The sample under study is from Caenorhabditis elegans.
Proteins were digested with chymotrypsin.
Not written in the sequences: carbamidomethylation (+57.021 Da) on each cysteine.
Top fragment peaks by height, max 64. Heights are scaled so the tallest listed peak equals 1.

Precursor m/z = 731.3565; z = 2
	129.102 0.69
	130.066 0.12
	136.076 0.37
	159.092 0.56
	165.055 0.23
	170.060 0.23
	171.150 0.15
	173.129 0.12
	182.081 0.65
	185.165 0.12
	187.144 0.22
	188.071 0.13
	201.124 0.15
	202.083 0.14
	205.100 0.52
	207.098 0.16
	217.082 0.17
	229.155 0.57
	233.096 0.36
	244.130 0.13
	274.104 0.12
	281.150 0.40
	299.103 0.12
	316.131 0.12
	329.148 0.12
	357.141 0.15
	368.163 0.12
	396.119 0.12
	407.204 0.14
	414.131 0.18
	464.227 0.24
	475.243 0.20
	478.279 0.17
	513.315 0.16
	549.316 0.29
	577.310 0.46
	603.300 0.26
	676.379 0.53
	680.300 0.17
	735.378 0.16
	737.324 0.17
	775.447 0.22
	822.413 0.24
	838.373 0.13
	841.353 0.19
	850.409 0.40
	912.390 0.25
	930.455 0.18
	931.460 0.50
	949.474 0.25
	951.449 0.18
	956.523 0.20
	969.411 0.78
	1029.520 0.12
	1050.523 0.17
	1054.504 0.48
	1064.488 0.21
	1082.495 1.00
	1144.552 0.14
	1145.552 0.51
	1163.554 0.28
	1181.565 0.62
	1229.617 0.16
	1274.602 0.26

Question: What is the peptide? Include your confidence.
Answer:
* MTDGTPTHAGIVVY 99%

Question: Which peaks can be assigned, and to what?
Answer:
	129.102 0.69 n/a
	130.066 0.12 n/a
	136.076 0.37 Y immonium
	159.092 0.56 n/a
	165.055 0.23 n/a
	170.060 0.23 n/a
	171.150 0.15 n/a
	173.129 0.12 n/a
	182.081 0.65 y1+
	185.165 0.12 n/a
	187.144 0.22 n/a
	188.071 0.13 n/a
	201.124 0.15 n/a
	202.083 0.14 n/a
	205.100 0.52 a2+
	207.098 0.16 n/a
	217.082 0.17 n/a
	229.155 0.57 n/a
	233.096 0.36 b2+
	244.130 0.13 n/a
	274.104 0.12 internal-TDG
	281.150 0.40 y2+
	299.103 0.12 n/a
	316.131 0.12 n/a
	329.148 0.12 n/a
	357.141 0.15 n/a
	368.163 0.12 n/a
	396.119 0.12 n/a
	407.204 0.14 internal-PTHA
	414.131 0.18 n/a
	464.227 0.24 internal-PTHAG
	475.243 0.20 n/a
	478.279 0.17 n/a
	513.315 0.16 n/a
	549.316 0.29 n/a
	577.310 0.46 internal-PTHAGI
	603.300 0.26 n/a
	676.379 0.53 n/a
	680.300 0.17 n/a
	735.378 0.16 n/a
	737.324 0.17 n/a
	775.447 0.22 n/a
	822.413 0.24 n/a
	838.373 0.13 n/a
	841.353 0.19 b8+
	850.409 0.40 n/a
	912.390 0.25 b9+
	930.455 0.18 n/a
	931.460 0.50 n/a
	949.474 0.25 n/a
	951.449 0.18 n/a
	956.523 0.20 y9+
	969.411 0.78 b10+
	1029.520 0.12 n/a
	1050.523 0.17 n/a
	1054.504 0.48 a11+
	1064.488 0.21 b11-H2O+
	1082.495 1.00 b11+
	1144.552 0.14 n/a
	1145.552 0.51 n/a
	1163.554 0.28 b12-H2O+
	1181.565 0.62 b12+
	1229.617 0.16 y12+
	1274.602 0.26 n/a